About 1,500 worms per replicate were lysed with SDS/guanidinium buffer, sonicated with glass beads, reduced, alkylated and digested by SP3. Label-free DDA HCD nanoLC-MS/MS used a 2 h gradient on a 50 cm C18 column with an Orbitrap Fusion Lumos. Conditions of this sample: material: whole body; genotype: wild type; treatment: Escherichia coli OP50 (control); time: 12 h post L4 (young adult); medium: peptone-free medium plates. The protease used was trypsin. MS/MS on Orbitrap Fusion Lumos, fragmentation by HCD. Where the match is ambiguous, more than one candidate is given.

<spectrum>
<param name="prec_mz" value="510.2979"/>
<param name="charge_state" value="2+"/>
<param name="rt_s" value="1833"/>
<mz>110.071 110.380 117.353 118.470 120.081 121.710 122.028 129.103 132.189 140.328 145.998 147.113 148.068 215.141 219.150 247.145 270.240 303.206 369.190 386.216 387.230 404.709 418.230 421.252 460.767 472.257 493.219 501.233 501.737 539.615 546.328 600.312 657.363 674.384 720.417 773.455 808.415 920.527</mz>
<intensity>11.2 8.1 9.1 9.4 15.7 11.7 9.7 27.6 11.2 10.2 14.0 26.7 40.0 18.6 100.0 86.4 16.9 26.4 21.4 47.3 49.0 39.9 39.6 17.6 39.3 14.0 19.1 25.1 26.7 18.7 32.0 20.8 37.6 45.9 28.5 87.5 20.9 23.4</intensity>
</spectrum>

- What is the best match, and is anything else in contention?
  VFVQKN[Deamidated]GVK [confident]

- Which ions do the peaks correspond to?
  {"y1": 147.11, "y3": 303.21, "y4": 418.23, "y5": 546.33, "y6": 674.38, "y7": 773.46, "y7^2": 387.23, "y8": 920.53, "y8^2": 460.77, "b2": 247.15, "y1-18": 129.10, "y6-17": 657.36, "a2": 219.15, "Imm-F": 120.08}

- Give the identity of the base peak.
  The peak at m/z 219.150 is the ion a2, which here means the first 2 residues (VF), charge 1+, minus CO.

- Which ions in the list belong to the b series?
  b2.

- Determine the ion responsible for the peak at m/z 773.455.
  The peak at m/z 773.455 is the ion y7, which here means the last 7 residues (VQKNGVK), charge 1+.

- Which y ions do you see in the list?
  y1, y3, y4, y5, y6, y7 and y8.